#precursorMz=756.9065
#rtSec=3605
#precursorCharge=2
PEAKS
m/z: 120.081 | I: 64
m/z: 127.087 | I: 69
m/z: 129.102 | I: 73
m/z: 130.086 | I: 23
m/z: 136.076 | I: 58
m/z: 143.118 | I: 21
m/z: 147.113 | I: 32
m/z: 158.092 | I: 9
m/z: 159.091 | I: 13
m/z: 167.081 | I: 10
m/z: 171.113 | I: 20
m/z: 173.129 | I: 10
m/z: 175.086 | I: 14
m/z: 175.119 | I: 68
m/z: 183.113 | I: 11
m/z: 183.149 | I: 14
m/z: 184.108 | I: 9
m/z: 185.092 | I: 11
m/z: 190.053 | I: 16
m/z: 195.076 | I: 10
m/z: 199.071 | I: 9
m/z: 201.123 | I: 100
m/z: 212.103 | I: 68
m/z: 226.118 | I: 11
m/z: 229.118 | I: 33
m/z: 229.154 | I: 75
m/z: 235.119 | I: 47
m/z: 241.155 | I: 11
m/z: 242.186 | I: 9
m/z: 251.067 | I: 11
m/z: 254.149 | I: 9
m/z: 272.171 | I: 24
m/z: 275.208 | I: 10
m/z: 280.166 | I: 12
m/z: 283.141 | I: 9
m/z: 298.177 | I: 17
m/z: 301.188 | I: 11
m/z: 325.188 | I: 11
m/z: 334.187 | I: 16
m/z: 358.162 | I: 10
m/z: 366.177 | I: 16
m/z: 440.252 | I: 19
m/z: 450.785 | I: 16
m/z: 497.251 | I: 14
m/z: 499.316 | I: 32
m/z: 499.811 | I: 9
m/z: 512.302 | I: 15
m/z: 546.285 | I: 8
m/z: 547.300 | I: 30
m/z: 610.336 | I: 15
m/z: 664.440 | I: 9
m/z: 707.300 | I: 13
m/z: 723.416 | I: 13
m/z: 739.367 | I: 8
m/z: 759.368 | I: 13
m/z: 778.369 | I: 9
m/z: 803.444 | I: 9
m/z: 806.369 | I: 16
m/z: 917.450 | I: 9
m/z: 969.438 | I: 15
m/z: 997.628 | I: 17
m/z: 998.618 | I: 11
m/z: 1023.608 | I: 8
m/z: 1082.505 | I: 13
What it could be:
#1 DLEDPHVYILK(carb)K (confidence 30%)
What each peak is: 201.12 is a2, 129.10 is y1-H2O, 136.08 is imm. Y, 229.12 is b2, 147.11 is y1, 130.09 is y1-NH3, 806.37 is b7, 334.19 is internal PHV, 610.34 is internal PHVYI, 969.44 is b8, 512.30 is y8-NH3^2, 497.25 is internal PHVY, 723.42 is internal PHVYIL, 1082.51 is b9, 707.30 is b6, 301.19 is y2-NH3, 358.16 is b3, 778.37 is a7, 1023.61 is y8-NH3

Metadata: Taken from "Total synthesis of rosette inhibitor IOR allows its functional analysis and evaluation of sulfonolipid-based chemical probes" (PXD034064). The digestion used trypsin.